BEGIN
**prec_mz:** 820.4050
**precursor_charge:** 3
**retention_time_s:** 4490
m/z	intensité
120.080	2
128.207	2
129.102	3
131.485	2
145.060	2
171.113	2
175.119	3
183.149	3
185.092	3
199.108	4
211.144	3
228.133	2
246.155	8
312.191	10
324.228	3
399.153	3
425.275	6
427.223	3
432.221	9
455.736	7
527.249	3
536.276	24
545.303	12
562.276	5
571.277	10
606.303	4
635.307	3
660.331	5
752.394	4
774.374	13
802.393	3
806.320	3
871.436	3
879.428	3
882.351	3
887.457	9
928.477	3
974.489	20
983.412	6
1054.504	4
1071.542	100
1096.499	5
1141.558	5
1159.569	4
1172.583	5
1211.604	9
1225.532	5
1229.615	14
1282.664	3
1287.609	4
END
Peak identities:
GS internal 145.060
a2 171.113
y1 175.119
PL-CO internal 183.149
PS internal 185.092
b2 199.108
PL internal 211.144
LN internal 228.133
y2 246.155
b3 312.191
PLL internal 324.228
b4 425.275
y4 432.221
PSLND internal 527.249
y10^2 536.276
y5 545.303
y12-H2O^2 606.303
y6 660.331
b9-H2O 752.394
y7 774.374
y8 887.457
b11 928.477
y9 974.489
y10-NH3 1054.504
y10 1071.542
b14-H2O 1141.558
b14 1159.569
y11 1172.583
y12-H2O 1211.604
y12 1229.615
b16 1287.609
ID: TPLLGSGSGTGSSGAGTPSLNDLGEAR, probability 0.99
Mods: none
Elemental formula: C100H167N31O41
Precursor error: -0.2 ppm
Backbone bonds with an ion: 16 of 26
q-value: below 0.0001
Protein: U5 snRNP-associated subunit, putative (TGME49_205220, S8F2L2)
Protein's organism: Toxoplasma gondii
Neutral mass: 2458.193 Da
Residues whose order the peaks leave open: T1-P2, G5-G11, S12-G14, G24-E25

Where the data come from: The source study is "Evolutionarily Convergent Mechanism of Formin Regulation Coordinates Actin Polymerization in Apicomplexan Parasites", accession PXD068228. Sample origin: Toxoplasma gondii ME49. Sample details: strain: ME49; extract: in-gel tryptic digest. enzyme=trypsin. The data come from Orbitrap Eclipse.